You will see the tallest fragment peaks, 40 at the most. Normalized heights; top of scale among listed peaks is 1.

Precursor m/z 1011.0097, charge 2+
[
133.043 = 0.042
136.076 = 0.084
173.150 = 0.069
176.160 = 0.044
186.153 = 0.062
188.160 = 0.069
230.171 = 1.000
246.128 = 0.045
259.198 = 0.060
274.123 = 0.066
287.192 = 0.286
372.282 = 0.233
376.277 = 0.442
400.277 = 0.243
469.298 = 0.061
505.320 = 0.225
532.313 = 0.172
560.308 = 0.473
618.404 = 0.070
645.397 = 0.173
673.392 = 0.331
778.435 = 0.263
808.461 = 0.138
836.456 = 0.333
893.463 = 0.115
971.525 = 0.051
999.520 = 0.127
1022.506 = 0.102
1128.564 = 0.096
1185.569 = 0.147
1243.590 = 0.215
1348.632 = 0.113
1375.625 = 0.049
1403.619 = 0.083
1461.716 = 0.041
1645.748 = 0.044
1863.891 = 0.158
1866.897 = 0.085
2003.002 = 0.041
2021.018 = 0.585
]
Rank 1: [TMT6plex]-GLC[Carbamidomethyl]LYYEDC[Carbamidomethyl]IEK[TMT6plex] [confident, 99%]
Modified residues: a TMT 6/10/11-plex tag on the N-terminus, carbamidomethylation on C3, carbamidomethylation on C9 and a TMT 6/10/11-plex tag on K12
Explained intensity: 92%
Bond coverage: 11 of 11
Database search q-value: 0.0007
Protein match: DnaJ homolog subfamily C member 7 (DNAJC7, Q99615)
Explained peaks: 133.04 = C(cam) immonium | 136.08 = Y immonium | 230.17 = whole tag | 246.13 = internal LC[Carbamidomethyl]-CO | 259.20 = a1 | 274.12 = internal LC[Carbamidomethyl] | 287.19 = b1 | 372.28 = a2 | 376.28 = y1 | 400.28 = b2 | 505.32 = y2 | 532.31 = a3 | 560.31 = b3 | 618.40 = y3 | 645.40 = a4 | 673.39 = b4 | 778.44 = y4 | 808.46 = a5 | 836.46 = b5 | 893.46 = y5 | 971.53 = a6 | 999.52 = b6 | 1022.51 = y6 | 1128.56 = b7 | 1185.57 = y7 | 1243.59 = b8 | 1348.63 = y8 | 1375.63 = a9 | 1403.62 = b9 | 1461.72 = y9 | 1645.75 = b11 | 2021.02 = precursor

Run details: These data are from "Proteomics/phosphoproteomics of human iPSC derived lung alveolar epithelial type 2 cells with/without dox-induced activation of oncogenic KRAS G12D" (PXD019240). The sample comes from Homo sapiens. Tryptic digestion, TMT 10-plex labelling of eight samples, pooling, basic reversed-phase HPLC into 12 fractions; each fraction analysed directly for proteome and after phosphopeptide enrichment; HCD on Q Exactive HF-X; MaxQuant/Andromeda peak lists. Recorded for this sample: strain: iPSC line with NKX2-1 GFP and SFTPC tdTomato reporters; material: iPSC-derived alveolar epithelial type 2 cells; genotype: doxycycline-inducible KRAS G12D in AAVS1; extract: whole proteome; tmt mix: doxycycline vs vehicle. Protease used: trypsin. Mass spectrometer used: Q Exactive HF-X. Fragments with a clear isotope pattern were recalculated as singly charged ions.